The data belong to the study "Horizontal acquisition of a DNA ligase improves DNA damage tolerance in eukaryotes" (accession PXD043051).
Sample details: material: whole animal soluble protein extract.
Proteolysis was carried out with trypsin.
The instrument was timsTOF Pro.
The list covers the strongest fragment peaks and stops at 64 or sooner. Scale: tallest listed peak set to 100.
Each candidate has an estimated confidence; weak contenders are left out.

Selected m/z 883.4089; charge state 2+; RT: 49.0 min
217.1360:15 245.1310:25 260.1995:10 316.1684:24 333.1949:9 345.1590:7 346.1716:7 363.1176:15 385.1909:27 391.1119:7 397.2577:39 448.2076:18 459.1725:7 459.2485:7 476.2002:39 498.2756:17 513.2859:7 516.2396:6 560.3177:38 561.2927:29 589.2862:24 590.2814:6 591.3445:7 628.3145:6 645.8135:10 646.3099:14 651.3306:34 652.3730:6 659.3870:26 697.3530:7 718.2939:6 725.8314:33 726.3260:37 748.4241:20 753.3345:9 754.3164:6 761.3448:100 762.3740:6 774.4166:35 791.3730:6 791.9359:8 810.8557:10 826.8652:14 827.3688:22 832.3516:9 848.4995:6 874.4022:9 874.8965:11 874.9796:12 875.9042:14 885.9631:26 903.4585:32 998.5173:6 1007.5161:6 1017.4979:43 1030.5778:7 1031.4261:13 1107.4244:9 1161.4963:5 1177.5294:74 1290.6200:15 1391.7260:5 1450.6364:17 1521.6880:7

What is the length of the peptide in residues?
14 residues in total.

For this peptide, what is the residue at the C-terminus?
The residue is lysine (K).

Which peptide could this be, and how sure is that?
#1 LMAC(cam)IC(cam)NEDVYHLK, 0.99

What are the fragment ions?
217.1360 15 a2
245.1310 25 b2
260.1995 10 y2
316.1684 24 b3
333.1949 9 ?
345.1590 7 int. AC(cam)I
346.1716 7 ?
363.1176 15 int. MAC(cam)
385.1909 27 ?
391.1119 7 ?
397.2577 39 y3
448.2076 18 a4
459.1725 7 ?
459.2485 7 ?
476.2002 39 b4
498.2756 17 ?
513.2859 7 int. VYHL
516.2396 6 ?
560.3177 38 y4
561.2927 29 a5
589.2862 24 b5
590.2814 6 ?
591.3445 7 ?
628.3145 6 ?
645.8135 10 y10^2
646.3099 14 y10^2 iso1
651.3306 34 ?
652.3730 6 ?
659.3870 26 y5
697.3530 7 ?
718.2939 6 ?
725.8314 33 y11^2
726.3260 37 ?
748.4241 20 ?
753.3345 9 ?
754.3164 6 ?
761.3448 100 y12^2
762.3740 6 ?
774.4166 35 y6
791.3730 6 ?
791.9359 8 ?
810.8557 10 ?
826.8652 14 y13^2
827.3688 22 y13^2 iso1
832.3516 9 ?
848.4995 6 ?
874.4022 9 precursor-H2O^2
874.8965 11 precursor-NH3^2
874.9796 12 ?
875.9042 14 ?
885.9631 26 ?
903.4585 32 y7
998.5173 6 ?
1007.5161 6 ?
1017.4979 43 y8
1030.5778 7 ?
1031.4261 13 ?
1107.4244 9 b9
1161.4963 5 ?
1177.5294 74 y9
1290.6200 15 y10
1391.7260 5 ?
1450.6364 17 y11
1521.6880 7 y12

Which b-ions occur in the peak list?
b2, b3, b4, b5 and b9.